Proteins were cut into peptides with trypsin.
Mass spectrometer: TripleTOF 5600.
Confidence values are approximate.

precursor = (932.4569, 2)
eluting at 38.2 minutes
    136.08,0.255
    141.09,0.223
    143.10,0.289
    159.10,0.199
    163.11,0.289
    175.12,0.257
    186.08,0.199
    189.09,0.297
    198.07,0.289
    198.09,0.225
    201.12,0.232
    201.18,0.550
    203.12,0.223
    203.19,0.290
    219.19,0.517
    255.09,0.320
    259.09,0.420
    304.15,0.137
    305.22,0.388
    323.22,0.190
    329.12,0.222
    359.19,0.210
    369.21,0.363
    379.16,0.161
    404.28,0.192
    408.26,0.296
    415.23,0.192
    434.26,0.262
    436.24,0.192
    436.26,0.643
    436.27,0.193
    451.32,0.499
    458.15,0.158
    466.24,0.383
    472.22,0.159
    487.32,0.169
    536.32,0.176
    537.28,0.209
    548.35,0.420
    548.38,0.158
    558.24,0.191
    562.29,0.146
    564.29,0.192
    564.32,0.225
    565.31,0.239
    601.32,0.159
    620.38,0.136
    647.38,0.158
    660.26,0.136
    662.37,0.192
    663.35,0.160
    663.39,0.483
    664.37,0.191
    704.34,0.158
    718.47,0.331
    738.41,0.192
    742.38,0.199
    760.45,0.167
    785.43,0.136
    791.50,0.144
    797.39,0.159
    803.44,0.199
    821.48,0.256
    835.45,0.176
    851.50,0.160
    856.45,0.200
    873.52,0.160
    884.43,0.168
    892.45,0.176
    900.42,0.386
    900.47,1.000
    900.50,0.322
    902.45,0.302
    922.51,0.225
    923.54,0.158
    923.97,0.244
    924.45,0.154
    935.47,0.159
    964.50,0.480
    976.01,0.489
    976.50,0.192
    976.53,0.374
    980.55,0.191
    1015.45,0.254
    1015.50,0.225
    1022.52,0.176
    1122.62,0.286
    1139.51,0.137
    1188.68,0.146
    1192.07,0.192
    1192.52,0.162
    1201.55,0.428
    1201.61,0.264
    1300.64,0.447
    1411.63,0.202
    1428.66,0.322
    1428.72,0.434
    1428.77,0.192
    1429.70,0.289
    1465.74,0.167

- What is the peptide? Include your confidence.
  (itraq8)-MQVWDYTGLGYAR
Conf.: near certain, 99%

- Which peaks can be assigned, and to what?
  - 175.12: y(1)
- 466.24: y(4)
- 369.21: y(7)^2
- 900.47: y(8)
- 1015.50: y(9)
- 1201.55: y(10)
- 1300.64: y(11)
- 1428.72: y(12)
- 436.26: b(1)
- 564.32: b(2)
- 663.39: b(3)
- 964.50: b(5)
- 562.29: y(5)-17
- 408.26: a(1)
- 536.32: a(2)
- 923.97: prec-17^2
- 136.08: imm(Y)
- 305.22: whole tag
- 1429.70: y(12) isotope

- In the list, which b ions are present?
  b1, b2, b3 and b5.

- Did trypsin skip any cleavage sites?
  No missed cleavages.

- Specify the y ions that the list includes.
  y1, y4, y7, y8, y9, y10, y11 and y12.